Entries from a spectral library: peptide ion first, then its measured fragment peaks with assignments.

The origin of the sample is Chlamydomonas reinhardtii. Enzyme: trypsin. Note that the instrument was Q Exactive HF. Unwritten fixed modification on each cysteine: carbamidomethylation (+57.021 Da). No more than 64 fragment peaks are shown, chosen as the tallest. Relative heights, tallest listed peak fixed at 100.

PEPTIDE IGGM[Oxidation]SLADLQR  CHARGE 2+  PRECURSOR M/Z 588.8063
120.081(3)
129.102(9)
136.076(3)
147.113(3)
159.088(4)
171.112(3) = b2
175.119(11) = y1
180.102(4)
197.128(4)
200.103(2)
210.025(2)
215.139(2)
219.135(2)
228.134(4) = b3
240.133(2)
242.114(2)
244.165(6)
249.099(2)
251.149(2)
263.068(2)
267.110(3)
281.198(2)
284.124(2)
288.203(2)
303.175(3) = y2
310.177(2)
312.157(2)
329.183(3)
333.129(3)
345.222(3)
361.122(2)
371.239(2)
380.192(5)
401.241(2)
407.228(5)
416.258(16) = y3
419.233(5)
425.026(3)
459.147(2)
459.215(3)
467.759(7)
468.260(9)
474.209(4)
478.237(4)
531.287(16) = y4
561.294(6)
571.305(5)
602.325(57) = y5
674.390(10)
715.411(29) = y6
753.458(23)
760.405(15)
784.418(17)
802.438(100) = y7
822.367(13)
837.462(12)
875.442(22)
916.432(13)
918.450(59)
942.501(22) = y9-CH4SO
989.532(25)
999.520(98) = y10-CH4SO
1064.508(13)
1177.585(36)
Confidence: 99%

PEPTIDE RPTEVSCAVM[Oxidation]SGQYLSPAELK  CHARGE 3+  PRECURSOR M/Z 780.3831
136.075(2) = Imm-Y
148.060(2)
185.165(4)
210.760(2)
213.160(3)
245.076(3)
259.091(4)
270.181(9)
283.146(2)
300.154(2)
311.137(3)
341.218(2)
355.270(4)
375.206(2)
399.222(5)
411.224(2) = internal PAEL
413.236(2)
425.180(10)
430.155(2)
431.260(2)
451.207(3) = b8 2+
498.255(3)
500.745(2) = b9 2+
510.271(4)
524.753(6)
538.261(2)
557.328(28) = y5
564.236(3)
574.268(3) = b10 2+
583.316(4) = b5
636.308(3)
644.363(29) = y6
680.325(4)
717.358(5)
721.365(5)
731.360(4)
733.289(4)
739.373(6)
757.448(16) = y7
764.341(5)
771.393(4)
795.355(6)
802.381(5) = a7
810.409(4)
830.384(13) = b7
845.363(5)
873.421(13) = a8
892.398(3)
901.416(56) = b8
920.506(25) = y8
951.433(6)
968.453(7)
972.491(38) = a9
984.500(49)
1000.481(62) = b9
1033.502(7)
1048.498(100)
1075.597(7)
1095.519(9)
1105.586(10) = y10
1147.512(14) = b10
1160.523(8)
1192.621(21) = y11
1558.767(13)
Confidence: 99%

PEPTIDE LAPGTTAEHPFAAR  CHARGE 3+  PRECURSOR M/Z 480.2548
120.081(13) = Imm-F
129.102(27)
136.076(22)
147.113(9)
175.119(26) = y1
219.136(11)
246.156(7) = y2
258.123(8)
281.161(10) = y5 2+
304.161(8)
427.339(7)
444.738(8)
450.884(8)
453.213(9)
475.263(34)
501.239(9)
504.326(10)
518.261(10)
530.268(19)
532.326(18)
535.299(8)
538.271(39)
544.295(22)
553.269(11)
557.256(12) = internal PGTTAE
561.315(100) = y5
572.274(26)
573.781(14)
590.286(17)
595.338(11)
600.836(9)
609.291(37)
610.268(17)
613.342(21)
619.283(28)
628.322(14)
636.273(12)
648.330(27)
658.348(17)
663.336(28) = y13 2+
666.338(19)
689.351(17)
693.288(57)
698.374(35) = y6
702.348(14)
707.311(14)
717.344(24)
725.321(23)
756.391(15)
775.369(25)
781.354(35)
806.397(28)
825.374(16)
827.409(29) = y7
898.434(20)
909.421(17)
927.524(7)
941.515(10)
999.502(35) = y9
1017.506(34)
1127.499(41)
1157.568(41) = y11
1254.628(22) = y12
1394.664(21)
Confidence: 99%